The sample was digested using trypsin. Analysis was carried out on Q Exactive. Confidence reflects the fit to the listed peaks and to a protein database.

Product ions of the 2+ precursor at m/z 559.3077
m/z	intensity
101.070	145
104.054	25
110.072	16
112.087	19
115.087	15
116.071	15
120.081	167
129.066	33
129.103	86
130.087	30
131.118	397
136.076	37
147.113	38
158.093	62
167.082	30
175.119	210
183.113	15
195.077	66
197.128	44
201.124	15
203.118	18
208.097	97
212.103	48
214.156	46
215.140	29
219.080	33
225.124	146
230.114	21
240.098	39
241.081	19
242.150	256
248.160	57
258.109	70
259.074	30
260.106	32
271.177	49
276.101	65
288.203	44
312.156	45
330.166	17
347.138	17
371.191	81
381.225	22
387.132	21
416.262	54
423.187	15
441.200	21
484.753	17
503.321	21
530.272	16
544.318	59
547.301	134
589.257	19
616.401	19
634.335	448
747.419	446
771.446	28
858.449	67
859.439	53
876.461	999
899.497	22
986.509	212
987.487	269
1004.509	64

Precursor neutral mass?
It comes to 1116.601 Da, via (m/z − 1.00728) × 2.

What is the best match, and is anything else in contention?
LQELSMQIR
Confidence: 0.99

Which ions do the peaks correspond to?
876.461 is y7 | 634.335 is y5 | 747.419 is y6 | 987.487 is y8-NH3 | 242.150 is b2 | 986.509 is y8-H2O | 175.119 is y1 | 225.124 is b2-NH3 | 101.070 is immonium Q | 547.301 is y4 | 371.191 is b3 | 258.109 is int(QE) | 858.449 is y7-H2O | 158.093 is y1-NH3 | 416.262 is y3 | 859.439 is y7-NH3 | 271.177 is y2-NH3 | 214.156 is a2 | 312.156 is int(ELS-H2O) | 288.203 is y2 | 240.098 is int(QE-H2O) | 219.080 is int(SM) | 260.106 is int(MQ) | 104.054 is immonium M | 230.114 is int(QE-CO) | 112.087 is immonium R-NH3 | 330.166 is int(ELS) | 347.138 is int(SMQ) | 530.272 is y4-NH3 | 201.124 is int(LS) | 183.113 is int(LS-H2O)